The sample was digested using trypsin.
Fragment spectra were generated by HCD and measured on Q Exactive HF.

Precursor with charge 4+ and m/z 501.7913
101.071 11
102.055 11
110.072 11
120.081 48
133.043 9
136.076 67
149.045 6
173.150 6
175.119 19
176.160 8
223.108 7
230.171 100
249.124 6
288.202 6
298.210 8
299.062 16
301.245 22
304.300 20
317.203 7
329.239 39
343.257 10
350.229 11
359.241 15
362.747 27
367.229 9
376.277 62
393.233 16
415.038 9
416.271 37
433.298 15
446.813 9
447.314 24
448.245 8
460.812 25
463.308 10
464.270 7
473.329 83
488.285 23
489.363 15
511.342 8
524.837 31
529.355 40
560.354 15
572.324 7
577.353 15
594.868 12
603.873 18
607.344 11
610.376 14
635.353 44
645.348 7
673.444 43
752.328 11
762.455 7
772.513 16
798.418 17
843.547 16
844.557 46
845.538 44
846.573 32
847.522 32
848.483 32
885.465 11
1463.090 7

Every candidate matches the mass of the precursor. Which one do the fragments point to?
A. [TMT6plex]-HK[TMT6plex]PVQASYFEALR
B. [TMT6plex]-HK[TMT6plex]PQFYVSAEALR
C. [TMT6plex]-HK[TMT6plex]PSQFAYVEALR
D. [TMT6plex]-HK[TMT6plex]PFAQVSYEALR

Select A ([TMT6plex]-HK[TMT6plex]PVQASYFEALR).

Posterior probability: 0.99
Explained peaks: 101.07: immonium Q, 102.06: immonium E, 110.07: immonium H, 120.08: immonium F, 136.08: immonium Y, 175.12: y1, 230.17: tag ion, 288.20: y2, 350.23: b5^3, 359.24: y3, 362.75: b2^2, 367.23: b1, 460.81: b4^2, 488.29: y4, 524.84: b5^2, 560.35: b6^2, 594.87: b7-H2O^2, 603.87: b7^2, 635.35: y5, 798.42: y6